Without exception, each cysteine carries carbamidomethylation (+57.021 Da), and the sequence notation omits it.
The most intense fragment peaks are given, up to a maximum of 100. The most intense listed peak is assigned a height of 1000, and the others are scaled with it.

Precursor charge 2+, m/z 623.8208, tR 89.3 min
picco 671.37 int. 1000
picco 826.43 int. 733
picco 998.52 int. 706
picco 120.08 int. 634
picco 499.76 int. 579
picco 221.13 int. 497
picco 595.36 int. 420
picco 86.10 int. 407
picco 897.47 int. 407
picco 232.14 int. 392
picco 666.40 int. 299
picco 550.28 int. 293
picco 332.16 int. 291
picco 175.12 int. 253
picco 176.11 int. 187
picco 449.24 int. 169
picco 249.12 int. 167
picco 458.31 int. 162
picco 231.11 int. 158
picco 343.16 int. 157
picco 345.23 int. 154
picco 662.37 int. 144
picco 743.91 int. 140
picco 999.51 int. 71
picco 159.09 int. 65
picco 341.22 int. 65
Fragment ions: y1 = 175.12 | y2 = 232.14 | y3 = 345.23 | y4 = 458.31 | y5 = 595.36 | y6 = 666.40 | y7 = 826.43 | y8 = 897.47 | y8^2+ = 449.24 | y9 = 998.52 | y9^2+ = 499.76 | y10^2+ = 550.28 | b2 = 249.12 | b2-18 = 231.11 | b3-18 = 332.16 | a2 = 221.13 | imm L/I = 86.10 | imm F = 120.08
Best hit: FTTACAHLIGR 0.99
Error: -1.4 ppm
Explained intensity: 79%
Backbone bonds with an ion: 10 of 10
Source protein: Glutarate 2-hydroxylase (glaH, Q88IU0)
Residues: 114-124
Taxon: Pseudomonas putida
Order not shown by the fragments: none

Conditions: The specimen is from Pseudomonas putida KT2440. Sample conditions: strain: PaW85 (KT2440 isogenic); material: whole cells; genotype: truA deletion; medium: M9 glucose + casamino acids; time: mid-log phase. The digestion used trypsin. Which instrument? LTQ Orbitrap XL.